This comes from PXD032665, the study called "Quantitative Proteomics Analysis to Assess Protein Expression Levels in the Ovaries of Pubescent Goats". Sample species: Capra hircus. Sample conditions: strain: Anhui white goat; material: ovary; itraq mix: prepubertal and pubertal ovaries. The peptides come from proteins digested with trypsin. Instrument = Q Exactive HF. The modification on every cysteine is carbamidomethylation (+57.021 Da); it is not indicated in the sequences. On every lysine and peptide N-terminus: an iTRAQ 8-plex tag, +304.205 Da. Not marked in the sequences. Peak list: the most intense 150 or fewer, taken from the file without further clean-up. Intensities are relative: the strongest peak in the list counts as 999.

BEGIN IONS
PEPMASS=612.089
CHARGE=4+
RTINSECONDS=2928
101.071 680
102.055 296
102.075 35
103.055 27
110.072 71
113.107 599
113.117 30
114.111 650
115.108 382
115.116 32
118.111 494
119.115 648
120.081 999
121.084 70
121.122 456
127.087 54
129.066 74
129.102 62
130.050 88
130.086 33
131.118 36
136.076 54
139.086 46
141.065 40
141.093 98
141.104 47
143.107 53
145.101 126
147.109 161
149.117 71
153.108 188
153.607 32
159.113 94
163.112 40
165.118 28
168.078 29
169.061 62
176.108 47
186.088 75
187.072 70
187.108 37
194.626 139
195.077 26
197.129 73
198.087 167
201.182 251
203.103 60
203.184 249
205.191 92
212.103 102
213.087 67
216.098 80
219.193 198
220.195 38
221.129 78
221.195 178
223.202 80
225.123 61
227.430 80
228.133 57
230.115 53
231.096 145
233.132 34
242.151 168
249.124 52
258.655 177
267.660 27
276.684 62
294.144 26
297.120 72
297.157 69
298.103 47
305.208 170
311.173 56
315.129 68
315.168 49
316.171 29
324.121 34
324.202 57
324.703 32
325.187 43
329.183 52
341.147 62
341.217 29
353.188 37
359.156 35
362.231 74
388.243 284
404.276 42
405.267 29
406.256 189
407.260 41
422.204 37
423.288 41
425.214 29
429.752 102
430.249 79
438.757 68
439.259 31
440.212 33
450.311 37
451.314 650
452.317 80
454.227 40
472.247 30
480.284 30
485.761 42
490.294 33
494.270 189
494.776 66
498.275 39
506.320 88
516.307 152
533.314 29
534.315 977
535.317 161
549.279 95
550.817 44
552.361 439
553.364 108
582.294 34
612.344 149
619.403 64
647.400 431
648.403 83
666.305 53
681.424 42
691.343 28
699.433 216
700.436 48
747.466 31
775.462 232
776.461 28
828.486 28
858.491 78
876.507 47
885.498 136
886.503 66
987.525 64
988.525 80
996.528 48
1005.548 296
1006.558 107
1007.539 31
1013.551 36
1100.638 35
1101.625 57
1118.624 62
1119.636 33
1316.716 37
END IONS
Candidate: TQIQTEIQSVQGEFTK
Confidence: high
Mods: only the fixed ones
Molecular formula: C93[13C]14H177N27[15N]2O35
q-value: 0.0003
Measured neutral mass: 2444.327 Da
Ions assigned: 101.071 (imm. Q), 102.055 (imm. E), 102.075 (imm. Q M+1), 113.107 (reporter), 113.117 (reporter), 114.111 (reporter), 115.108 (reporter), 115.116 (reporter), 118.111 (reporter), 119.115 (reporter), 121.122 (reporter), 276.684 (y2++), 297.120 (internal QGE-H2O), 305.208 (cleaved tag), 315.129 (internal QGE), 329.183 (internal IQS), 341.217 (y3-H2O++), 359.156 (internal QTE), 406.256 (b1), 407.260 (b1 M+1), 451.314 (y1), 452.317 (y1 M+1), 498.275 (y6-H2O++), 506.320 (a2), 516.307 (b2-H2O), 534.315 (b2), 535.317 (b2 M+1), 552.361 (y2), 553.364 (y2 M+1), 619.403 (a3), 647.400 (b3), 648.403 (b3 M+1), 681.424 (y3-H2O), 699.433 (y3), 700.436 (y3 M+1), 747.466 (a4), 775.462 (b4), 776.461 (b4 M+1), 828.486 (y4), 858.491 (b5-H2O), 876.507 (b5), 885.498 (y5), 886.503 (y5 M+1), 987.525 (b6-H2O), 988.525 (b6-NH3), 996.528 (y6-NH3), 1005.548 (b6), 1006.558 (b6 M+1), 1013.551 (y6), 1118.624 (b7), 1119.636 (b7 M+1)